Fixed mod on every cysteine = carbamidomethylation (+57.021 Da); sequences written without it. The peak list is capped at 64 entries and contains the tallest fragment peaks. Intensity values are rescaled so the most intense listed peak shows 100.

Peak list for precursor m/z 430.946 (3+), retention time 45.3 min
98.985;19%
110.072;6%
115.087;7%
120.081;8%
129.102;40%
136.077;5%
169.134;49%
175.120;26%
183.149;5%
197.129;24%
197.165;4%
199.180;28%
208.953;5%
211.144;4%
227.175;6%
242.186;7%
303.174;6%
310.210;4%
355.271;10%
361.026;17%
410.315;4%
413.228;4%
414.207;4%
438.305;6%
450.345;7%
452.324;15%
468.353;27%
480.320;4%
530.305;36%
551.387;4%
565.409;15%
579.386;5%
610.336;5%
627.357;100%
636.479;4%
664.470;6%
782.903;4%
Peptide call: LLKLPVPVQQR
Certainty: confident, 99%
Lower-ranked matches: n/a
Mods: none; Theoretical neutral mass: 1289.8183 Da; Share of listed intensity explained: 75%; Neutral mass: 1289.816 Da
Peak identities: 169.134 b3-H2O++, 175.120 y1, 183.149 int LP-CO, 197.129 int PV, 199.180 a2, 211.144 int LP, 227.175 b2, 242.186 int LK, 303.174 y2, 310.210 int LPV, 355.271 b3, 413.228 y3-H2O, 414.207 y3-NH3, 438.305 int KLPV, 450.345 b4-H2O, 452.324 int LKLP, 468.353 b4, 530.305 y4, 565.409 b5, 610.336 y5-NH3, 627.357 y5, 636.479 a6, 664.470 b6

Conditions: The sample material stems from Microbacterium sp. The sample: strain: HG3. Protease used: trypsin. Acquisition was done on Q Exactive HF.